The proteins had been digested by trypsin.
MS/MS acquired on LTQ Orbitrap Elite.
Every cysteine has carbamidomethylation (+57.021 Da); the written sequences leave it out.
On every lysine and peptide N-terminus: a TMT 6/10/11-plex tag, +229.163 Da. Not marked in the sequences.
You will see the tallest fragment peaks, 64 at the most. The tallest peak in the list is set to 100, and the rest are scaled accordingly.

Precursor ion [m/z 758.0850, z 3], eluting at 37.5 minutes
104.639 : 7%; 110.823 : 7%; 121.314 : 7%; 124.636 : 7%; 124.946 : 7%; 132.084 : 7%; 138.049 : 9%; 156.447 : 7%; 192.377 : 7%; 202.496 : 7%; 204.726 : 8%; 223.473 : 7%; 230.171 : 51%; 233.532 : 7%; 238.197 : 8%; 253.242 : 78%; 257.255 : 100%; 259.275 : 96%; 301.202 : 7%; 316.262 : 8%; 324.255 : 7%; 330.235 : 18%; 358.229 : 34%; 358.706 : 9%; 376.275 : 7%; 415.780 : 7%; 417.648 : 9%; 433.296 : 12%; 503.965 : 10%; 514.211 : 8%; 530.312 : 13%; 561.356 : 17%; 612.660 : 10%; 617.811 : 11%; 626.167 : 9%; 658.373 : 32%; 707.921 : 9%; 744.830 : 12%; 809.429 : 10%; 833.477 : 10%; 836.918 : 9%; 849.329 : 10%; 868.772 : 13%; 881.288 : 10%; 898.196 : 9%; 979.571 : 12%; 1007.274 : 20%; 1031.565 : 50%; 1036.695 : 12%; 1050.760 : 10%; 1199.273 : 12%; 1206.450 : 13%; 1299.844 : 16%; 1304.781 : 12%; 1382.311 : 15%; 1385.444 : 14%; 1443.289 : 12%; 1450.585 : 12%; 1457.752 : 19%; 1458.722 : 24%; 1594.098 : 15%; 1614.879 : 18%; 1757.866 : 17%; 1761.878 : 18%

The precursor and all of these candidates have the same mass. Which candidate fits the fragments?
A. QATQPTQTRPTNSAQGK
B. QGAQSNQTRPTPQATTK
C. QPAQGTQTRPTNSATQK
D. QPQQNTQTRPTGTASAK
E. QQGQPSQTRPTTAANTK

A fits best. Matched b and y ion counts: 9 for A, 2 for B, 2 for C, 2 for D and 2 for E.

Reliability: near certain, 99%
Interpreted peaks: whole tag (230.171) | a1 (330.235) | b1 (358.229) | y1 (376.275) | y2 (433.296) | b3 (530.312) | y3 (561.356) | b4 (658.373) | y6 (833.477) | y8 (1031.565) | y13 (1614.879)